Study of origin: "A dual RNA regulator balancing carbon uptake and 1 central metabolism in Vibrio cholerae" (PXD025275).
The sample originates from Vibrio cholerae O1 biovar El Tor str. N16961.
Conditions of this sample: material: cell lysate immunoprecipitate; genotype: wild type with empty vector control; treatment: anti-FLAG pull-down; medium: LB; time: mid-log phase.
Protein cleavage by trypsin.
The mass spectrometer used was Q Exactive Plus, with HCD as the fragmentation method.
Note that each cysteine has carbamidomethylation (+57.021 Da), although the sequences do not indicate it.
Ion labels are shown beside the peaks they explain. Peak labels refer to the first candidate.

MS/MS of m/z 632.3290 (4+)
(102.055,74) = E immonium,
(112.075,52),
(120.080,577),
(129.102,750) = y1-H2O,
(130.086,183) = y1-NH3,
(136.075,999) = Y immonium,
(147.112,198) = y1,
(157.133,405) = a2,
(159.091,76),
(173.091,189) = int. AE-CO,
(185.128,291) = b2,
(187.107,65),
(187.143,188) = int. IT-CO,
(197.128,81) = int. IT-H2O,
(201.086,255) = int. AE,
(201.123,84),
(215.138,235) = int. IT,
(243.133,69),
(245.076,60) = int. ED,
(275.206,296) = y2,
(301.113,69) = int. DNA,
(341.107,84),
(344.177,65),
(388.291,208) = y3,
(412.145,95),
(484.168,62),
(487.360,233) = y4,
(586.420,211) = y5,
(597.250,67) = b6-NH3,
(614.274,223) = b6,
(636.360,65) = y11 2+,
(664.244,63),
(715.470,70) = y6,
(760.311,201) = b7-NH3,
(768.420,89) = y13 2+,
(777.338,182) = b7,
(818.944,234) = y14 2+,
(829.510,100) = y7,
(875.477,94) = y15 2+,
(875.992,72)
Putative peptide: IAEDNAYITIELNTNNEVVIKK with a sodium ion in place of a proton (+21.982 Da) (unlocalised)
Reliability: highly likely, 90%
Other contenders: n/a
Protein match: Sec translocon accessory complex subunit YajC (VC_0742, Q9KTY8) | Position in protein: 74-95 | Protein's organism: Vibrio cholerae